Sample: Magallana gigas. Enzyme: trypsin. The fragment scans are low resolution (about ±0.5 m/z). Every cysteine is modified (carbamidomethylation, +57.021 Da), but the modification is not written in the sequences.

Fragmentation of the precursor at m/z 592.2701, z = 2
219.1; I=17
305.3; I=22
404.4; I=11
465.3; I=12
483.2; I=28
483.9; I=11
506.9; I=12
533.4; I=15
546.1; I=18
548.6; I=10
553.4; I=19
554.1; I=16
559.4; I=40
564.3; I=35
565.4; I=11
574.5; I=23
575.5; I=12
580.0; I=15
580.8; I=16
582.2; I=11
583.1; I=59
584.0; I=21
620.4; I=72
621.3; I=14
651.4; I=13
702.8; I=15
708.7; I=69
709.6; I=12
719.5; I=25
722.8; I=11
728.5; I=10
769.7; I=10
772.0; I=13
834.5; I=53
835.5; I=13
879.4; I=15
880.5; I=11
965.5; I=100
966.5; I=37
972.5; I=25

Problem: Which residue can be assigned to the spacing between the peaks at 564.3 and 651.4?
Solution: Subtraction gives 87.1, which matches the residue mass of serine (S) (87.0).

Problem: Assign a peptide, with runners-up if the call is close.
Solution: SMMDVSEVSAK, near certain

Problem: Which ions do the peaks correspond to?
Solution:
y_3 305.3
y_4 404.4
y_5 533.4
y_6 620.4
y_7 719.5
y_8 834.5
y_9 965.5
y_9++ 483.2
b_2 219.1
b_4 465.3
b_5 564.3
b_6 651.4
b_8 879.4
precursor-H2O++ 583.1
b_5 isotope 565.4
y_6 isotope 621.3
y_8 isotope 835.5

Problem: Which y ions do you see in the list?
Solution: y3, y4, y5, y6, y7, y8 and y9.

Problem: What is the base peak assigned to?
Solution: m/z 965.5 corresponds to y_9, i.e. the last 9 residues (MDVSEVSAK), charge 1+.